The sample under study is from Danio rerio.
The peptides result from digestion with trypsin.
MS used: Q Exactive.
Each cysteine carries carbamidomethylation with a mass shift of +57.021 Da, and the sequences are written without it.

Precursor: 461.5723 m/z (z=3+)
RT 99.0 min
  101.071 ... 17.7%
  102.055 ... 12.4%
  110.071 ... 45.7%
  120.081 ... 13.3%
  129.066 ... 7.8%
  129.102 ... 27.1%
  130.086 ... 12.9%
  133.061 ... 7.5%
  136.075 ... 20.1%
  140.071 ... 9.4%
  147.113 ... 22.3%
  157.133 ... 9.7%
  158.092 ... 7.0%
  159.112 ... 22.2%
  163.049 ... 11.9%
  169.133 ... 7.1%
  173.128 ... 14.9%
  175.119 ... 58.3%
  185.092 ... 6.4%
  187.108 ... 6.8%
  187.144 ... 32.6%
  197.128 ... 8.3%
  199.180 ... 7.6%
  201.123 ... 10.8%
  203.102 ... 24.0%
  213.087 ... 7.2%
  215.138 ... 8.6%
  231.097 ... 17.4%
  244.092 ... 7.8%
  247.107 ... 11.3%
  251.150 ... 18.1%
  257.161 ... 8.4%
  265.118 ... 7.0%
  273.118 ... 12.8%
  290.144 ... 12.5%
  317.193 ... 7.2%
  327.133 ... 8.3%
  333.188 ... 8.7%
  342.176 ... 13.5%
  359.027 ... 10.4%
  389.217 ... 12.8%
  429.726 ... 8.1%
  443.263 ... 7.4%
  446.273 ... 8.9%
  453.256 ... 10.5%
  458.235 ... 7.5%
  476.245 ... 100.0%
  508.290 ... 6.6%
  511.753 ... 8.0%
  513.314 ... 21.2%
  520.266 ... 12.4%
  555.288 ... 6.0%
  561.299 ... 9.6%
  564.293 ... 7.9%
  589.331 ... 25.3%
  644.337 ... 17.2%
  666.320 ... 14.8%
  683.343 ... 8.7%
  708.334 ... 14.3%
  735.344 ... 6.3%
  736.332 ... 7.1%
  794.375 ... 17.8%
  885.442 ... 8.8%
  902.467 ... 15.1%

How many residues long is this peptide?
Residues: 12.

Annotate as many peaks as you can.
175.119: y1
290.144: y2
389.217: y3
476.245: y4
589.331: y5
902.467: y8
520.266: y9²⁺
231.097: b2
666.320: b6
794.375: b7
158.092: y1-NH3
273.118: y2-NH3
458.235: y4-H2O
885.442: y8-NH3
511.753: y9-NH3²⁺
213.087: b2-H2O
203.102: a2
159.112: int. SV-CO
173.128: int. IS-CO
187.108: int. SV
201.123: int. IS
251.150: int. LH
101.071: imm. Q
102.055: imm. E
110.071: imm. H

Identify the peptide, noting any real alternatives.
TELHGQQISVDR
Probability correct: 99%

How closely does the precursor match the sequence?
From the calculated m/z, 461.5723, an error of +0.1 ppm follows.

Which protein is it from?
SAFB-like transcription modulator (sltm, F1Q6F9), residues 385 to 396.